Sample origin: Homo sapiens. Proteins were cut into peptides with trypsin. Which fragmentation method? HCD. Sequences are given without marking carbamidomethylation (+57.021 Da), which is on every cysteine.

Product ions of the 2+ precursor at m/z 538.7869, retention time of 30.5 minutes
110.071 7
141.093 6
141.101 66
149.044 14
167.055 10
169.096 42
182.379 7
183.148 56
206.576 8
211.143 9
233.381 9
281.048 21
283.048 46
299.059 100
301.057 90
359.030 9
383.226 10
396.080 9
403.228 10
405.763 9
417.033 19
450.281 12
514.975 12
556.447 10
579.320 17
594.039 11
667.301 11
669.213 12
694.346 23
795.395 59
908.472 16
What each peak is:
a2: 141.101
b2: 169.096
b4: 383.226
y3: 450.281
y4: 579.320
y5: 694.346
y6: 795.395
y7: 908.472
Candidates, best first:
1) APITN(+0.98)EFRK 99%
PTMs: deamidation on N5
Chemical formula: C48H77N13O15
Calculated mass: 1075.5662 Da
Error: -6.5 ppm
From protein: Nuclear protein AMMECR1 (AMMECR1, Q9Y4X0)
Position in protein: 282-290
Residues the ladder does not order: A1-P2, F7-K9